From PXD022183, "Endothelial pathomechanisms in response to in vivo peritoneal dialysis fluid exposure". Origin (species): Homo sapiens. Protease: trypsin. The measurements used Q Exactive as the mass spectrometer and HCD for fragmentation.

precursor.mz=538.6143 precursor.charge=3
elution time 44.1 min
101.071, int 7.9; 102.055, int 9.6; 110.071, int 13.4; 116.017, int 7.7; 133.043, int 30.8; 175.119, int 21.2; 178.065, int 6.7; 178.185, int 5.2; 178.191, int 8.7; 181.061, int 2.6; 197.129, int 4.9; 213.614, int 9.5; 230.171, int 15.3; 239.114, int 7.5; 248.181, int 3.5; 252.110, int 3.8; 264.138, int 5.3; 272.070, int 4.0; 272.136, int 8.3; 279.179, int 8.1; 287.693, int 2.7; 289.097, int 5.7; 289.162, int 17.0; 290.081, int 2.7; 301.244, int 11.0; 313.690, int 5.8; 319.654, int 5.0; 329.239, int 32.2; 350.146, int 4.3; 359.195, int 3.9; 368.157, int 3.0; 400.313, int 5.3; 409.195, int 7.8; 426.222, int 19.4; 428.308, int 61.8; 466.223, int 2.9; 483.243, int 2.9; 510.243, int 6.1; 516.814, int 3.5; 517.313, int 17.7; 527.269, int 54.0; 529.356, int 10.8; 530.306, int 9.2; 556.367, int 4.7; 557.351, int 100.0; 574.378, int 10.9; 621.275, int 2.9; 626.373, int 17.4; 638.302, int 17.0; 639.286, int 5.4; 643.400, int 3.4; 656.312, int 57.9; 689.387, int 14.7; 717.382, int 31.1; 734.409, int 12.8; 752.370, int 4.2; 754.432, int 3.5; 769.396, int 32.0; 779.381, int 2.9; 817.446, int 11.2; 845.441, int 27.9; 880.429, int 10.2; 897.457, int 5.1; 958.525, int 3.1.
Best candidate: (+229.16)-VVEC(+57.02)QLETHNR
Match probability: 99%
Other candidates: nothing close
Modified residues: a TMT 6/10/11-plex tag on the N-terminus and carbamidomethylation on C4 | Molecular formula: C64[13C]4H113N20[15N]O22S | Error: +1.0 ppm | Matched intensity: 82% | Cleavages seen: 10 of 10 | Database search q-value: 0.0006 | Organism: Homo sapiens | Order taken from the database: none
Fragment matches:
m/z 175.119: y1+
m/z 289.162: y2+
m/z 426.222: y3+
m/z 213.614: y3++
m/z 527.269: y4+
m/z 264.138: y4++
m/z 656.312: y5+
m/z 769.396: y6+
m/z 897.457: y7+
m/z 329.239: b1+
m/z 428.308: b2+
m/z 557.351: b3+
m/z 717.382: b4+
m/z 845.441: b5+
m/z 958.525: b6+
m/z 272.136: y2-NH3+
m/z 409.195: y3-NH3+
m/z 510.243: y4-NH3+
m/z 638.302: y5-H2O+
m/z 639.286: y5-NH3+
m/z 319.654: y5-H2O++
m/z 752.370: y6-NH3+
m/z 880.429: y7-NH3+
m/z 301.244: a1+
m/z 400.313: a2+
m/z 529.356: a3+
m/z 689.387: a4+
m/z 817.446: a5+
m/z 239.114: internal-TH
m/z 252.110: internal-HN
m/z 272.070: internal-EC(+57.02)-H2O
m/z 289.097: internal-C(+57.02)Q
m/z 290.081: internal-EC(+57.02)
m/z 350.146: internal-ETH-H2O
m/z 368.157: internal-ETH
m/z 101.071: imm(Q)
m/z 102.055: imm(E)
m/z 110.071: imm(H)
m/z 133.043: imm(C(cam))
m/z 230.171: tag ion